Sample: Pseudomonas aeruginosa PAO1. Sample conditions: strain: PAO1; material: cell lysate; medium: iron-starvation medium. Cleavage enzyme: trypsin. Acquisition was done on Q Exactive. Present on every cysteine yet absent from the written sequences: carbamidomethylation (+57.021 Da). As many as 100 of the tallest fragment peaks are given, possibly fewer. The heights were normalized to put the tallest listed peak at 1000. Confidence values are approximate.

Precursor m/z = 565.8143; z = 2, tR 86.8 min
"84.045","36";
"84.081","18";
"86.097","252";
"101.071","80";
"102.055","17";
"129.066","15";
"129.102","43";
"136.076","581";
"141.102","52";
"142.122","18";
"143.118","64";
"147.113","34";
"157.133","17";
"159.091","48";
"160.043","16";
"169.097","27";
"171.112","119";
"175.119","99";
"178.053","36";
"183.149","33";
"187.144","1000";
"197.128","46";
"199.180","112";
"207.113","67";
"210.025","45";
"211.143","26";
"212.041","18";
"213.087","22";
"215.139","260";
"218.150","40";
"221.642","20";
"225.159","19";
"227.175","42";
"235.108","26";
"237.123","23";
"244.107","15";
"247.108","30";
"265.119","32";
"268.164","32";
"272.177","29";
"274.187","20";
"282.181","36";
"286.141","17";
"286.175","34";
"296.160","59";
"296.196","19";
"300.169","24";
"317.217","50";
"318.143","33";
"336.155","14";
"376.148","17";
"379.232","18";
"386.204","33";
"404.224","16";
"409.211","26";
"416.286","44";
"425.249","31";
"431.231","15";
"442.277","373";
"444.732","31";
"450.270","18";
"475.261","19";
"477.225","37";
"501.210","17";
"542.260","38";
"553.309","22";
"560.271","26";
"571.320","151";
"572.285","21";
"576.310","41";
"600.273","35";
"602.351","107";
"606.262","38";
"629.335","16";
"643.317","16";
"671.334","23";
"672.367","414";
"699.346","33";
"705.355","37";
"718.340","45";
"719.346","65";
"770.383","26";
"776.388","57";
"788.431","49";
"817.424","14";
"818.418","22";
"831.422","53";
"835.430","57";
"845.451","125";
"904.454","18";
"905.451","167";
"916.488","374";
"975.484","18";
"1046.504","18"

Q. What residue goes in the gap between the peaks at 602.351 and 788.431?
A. It works out to 186.080, which fits tryptophan (W) (residue mass 186.079).

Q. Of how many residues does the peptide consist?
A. 11 residues in total.

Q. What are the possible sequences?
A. {"TIAGWGEVVAK": "99%"}

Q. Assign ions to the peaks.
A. y1 = 147.113 | y2 = 218.150 | y3 = 317.217 | y4 = 416.286 | y6 = 602.351 | y7 = 788.431 | y8 = 845.451 | y9 = 916.488 | b2 = 215.139 | b3 = 286.175 | y1-H2O = 129.102 | y7-NH3^2+ = 386.204 | b2-H2O = 197.128 | b3-H2O = 268.164 | a2 = 187.144 | internal-GEV = 286.141 | imm E-H2O = 84.045 | imm K-NH3 = 84.081 | imm L/I = 86.097 | imm E = 102.055 | imm W = 159.091
Likely also present: VAVPAPLAAQAETATQR (3+), giving b2 = 171.112 | y1 = 175.119 | y3 = 404.224 | y4 = 475.261 | y5 = 576.310 | y6 = 705.355 | y7 = 776.388 | y9 = 975.484